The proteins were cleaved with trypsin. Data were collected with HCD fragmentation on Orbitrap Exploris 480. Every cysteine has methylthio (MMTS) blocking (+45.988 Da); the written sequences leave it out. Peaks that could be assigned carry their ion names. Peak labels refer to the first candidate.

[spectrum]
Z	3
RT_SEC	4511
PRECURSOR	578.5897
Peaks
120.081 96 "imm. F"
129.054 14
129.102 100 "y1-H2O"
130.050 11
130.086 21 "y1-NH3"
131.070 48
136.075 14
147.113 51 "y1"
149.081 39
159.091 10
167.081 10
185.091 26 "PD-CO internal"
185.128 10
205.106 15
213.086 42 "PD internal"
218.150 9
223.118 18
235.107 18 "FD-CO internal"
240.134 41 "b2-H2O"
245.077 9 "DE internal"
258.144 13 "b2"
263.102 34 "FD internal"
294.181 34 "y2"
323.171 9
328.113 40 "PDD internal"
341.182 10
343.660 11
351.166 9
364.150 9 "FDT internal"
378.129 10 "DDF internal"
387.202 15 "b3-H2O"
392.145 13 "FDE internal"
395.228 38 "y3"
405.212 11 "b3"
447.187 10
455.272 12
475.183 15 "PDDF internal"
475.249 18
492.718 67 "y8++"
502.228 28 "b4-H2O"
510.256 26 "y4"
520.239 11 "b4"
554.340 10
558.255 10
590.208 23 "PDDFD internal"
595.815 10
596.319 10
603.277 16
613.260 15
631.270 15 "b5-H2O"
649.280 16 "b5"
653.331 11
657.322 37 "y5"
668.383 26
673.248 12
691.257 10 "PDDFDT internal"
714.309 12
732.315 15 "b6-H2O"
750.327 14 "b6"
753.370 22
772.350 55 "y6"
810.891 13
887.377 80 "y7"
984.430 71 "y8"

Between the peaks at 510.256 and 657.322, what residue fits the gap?
That is a gap of 147.066, so it matches phenylalanine (F) (residue mass 147.068).

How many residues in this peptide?
14 amino acid residues.

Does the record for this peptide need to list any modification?
None.

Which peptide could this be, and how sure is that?
EKFDETPDDFDTFK, probability 99%

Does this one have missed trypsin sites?
1, namely after K2.

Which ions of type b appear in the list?
b2, b3, b4, b5 and b6.

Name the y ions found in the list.
y1, y2, y3, y4, y5, y6, y7 and y8.